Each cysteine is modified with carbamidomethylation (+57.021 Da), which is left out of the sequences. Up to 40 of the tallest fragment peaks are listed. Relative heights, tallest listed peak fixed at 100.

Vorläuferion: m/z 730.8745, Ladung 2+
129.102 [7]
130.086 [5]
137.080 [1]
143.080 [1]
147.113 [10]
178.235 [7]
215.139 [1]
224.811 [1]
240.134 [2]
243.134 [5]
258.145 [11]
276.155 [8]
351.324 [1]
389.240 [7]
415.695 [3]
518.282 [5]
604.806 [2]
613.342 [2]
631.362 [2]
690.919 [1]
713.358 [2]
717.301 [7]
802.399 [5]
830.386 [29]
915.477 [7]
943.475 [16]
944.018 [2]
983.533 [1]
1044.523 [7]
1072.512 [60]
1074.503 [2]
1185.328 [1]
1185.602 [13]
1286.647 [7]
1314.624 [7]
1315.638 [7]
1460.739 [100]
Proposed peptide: MREENGIIEIEK, very strong
Mods: none; Monoisotopic mass: 1459.7341 Da; Mass error: +0.3 ppm; Bonds covered: 6 of 11; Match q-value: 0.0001; Protein match: Glutamine synthetase (LOC113496121, A0A7E5VRZ6); Residues: 291-302; Observed mass: 1459.734 Da; Order not shown by the fragments: M1-G6
Peak assignments: y1-H2O (129.10), y1-NH3 (130.09), y1 (147.11), internal IE-CO (215.14), internal IE (243.13), y2-H2O (258.15), y2 (276.16), y3 (389.24), b7++ (415.70), y4 (518.28), y5 (631.36), b6 (717.30), b7 (830.39), a8 (915.48), b8 (943.48), a9 (1044.52), b9 (1072.51), b10 (1185.60), a11 (1286.65), b11 (1314.62), b11 M+1 (1315.64), parent (1460.74)

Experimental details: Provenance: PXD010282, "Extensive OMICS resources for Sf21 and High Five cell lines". Organisms in this study: Spodoptera frugiperda and Trichoplusia ni. The sample: strain: High Five; material: cells; extract: tryptic peptides, high pH reversed-phase prefractionated; method: MaxQuant Andromeda peak list, HCD FTMS. Digestion protease: trypsin. Multiply charged fragments may be listed at their singly charged m/z, since the data were charge-deconvoluted.